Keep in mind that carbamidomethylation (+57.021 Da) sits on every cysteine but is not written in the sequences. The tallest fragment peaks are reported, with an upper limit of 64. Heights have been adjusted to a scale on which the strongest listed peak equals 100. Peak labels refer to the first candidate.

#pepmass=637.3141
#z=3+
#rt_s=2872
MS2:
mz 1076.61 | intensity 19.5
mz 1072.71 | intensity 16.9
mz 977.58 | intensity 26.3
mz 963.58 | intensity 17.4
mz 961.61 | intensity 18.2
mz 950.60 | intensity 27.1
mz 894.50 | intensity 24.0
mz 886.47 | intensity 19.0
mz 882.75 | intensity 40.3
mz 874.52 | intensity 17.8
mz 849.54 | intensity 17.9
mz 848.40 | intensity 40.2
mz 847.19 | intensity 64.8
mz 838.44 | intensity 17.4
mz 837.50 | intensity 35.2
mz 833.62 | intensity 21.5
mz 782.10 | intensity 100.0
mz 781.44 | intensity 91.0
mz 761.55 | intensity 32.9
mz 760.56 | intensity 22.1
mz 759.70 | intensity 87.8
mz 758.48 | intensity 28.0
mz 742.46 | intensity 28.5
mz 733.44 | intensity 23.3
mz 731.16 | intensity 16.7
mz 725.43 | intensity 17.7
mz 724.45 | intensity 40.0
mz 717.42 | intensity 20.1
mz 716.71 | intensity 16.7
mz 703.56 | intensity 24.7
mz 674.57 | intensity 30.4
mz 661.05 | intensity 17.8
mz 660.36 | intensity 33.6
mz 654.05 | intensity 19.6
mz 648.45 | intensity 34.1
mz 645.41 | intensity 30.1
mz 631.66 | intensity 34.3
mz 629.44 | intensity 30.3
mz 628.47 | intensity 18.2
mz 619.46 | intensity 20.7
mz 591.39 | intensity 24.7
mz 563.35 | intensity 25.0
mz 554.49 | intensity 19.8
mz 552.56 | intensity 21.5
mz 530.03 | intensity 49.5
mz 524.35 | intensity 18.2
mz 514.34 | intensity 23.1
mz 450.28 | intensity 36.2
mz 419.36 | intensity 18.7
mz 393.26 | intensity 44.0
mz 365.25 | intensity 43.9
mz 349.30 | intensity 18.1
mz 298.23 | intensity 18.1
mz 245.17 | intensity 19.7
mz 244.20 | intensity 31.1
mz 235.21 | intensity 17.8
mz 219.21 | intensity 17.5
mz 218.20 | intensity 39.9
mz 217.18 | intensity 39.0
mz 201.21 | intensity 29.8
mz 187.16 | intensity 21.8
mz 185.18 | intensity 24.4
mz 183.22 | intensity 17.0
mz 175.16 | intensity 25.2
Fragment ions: y2 (218.20), y3 (349.30), y3^2+ (175.16), y5 (591.39), y12^2+ (674.57), y13^2+ (731.16), y14^2+ (759.70), y15^3+ (552.56), b2 (187.16), b4 (393.26), b5 (450.28), b6 (563.35), b9 (894.50), b11^2+ (554.49), b13^2+ (660.36), b16^2+ (847.19), b17^2+ (882.75), y2-17 (201.21), b8 or b15^2+ (781.44), precursor-18^3+ (631.66)
Peptide matches: {"EGS[-18.0106]HGLSMLGRPDIEMAK": "tentative", "E[-18.0106]GSHGLSMLGRPDIEMAK": "doubtful"}
The doubt is over which residue is modified.
Observed mass: 1908.920 Da

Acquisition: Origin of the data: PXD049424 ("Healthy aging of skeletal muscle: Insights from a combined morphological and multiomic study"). The material is from Homo sapiens. The proteins had been digested by trypsin. The spectra come from Orbitrap Fusion Lumos, and fragmentation was by HCD. MS2 resolution: low (0.5 m/z tolerance).